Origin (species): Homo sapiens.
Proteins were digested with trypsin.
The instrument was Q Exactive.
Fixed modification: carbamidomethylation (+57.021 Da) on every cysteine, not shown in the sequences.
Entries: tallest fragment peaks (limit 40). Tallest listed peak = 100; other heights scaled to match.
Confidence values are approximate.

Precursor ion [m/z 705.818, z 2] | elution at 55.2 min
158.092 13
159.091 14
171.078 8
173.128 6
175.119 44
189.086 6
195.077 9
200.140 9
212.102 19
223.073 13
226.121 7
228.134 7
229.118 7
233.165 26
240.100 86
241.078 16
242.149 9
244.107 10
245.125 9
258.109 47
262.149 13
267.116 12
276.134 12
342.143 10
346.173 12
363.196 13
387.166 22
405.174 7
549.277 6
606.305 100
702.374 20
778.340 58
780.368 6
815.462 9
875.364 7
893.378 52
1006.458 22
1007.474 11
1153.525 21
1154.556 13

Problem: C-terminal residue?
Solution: R (arginine).

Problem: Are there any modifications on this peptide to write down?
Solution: Negative.

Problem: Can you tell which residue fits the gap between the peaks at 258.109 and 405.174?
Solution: Gap: 147.065 | Match: phenylalanine (F) | Residue mass: 147.068

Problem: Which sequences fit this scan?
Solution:
* EQFLDGDGWTSR (0.99)

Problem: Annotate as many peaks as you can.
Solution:
| m/z | ion |
|---|---|
| 175.12 | y1 |
| 262.15 | y2 |
| 363.20 | y3 |
| 549.28 | y4 |
| 606.31 | y5 |
| 778.34 | y7 |
| 893.38 | y8 |
| 1006.46 | y9 |
| 1153.53 | y10 |
| 258.11 | b2 |
| 405.17 | b3 |
| 158.09 | y1-NH3 |
| 245.13 | y2-NH3 |
| 346.17 | y3-NH3 |
| 875.36 | y8-H2O |
| 240.10 | b2-H2O |
| 241.08 | b2-NH3 |
| 387.17 | b3-H2O |
| 171.08 | int(TS-H2O) |
| 189.09 | int(TS) |
| 229.12 | int(LD) |
| 244.11 | int(GW) |
| 276.13 | int(QF) |
| 159.09 | imm. W |

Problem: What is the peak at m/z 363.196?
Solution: m/z 363.196 is y3: the last 3 residues (TSR), charge 1+.

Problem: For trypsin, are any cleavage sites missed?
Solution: No, none.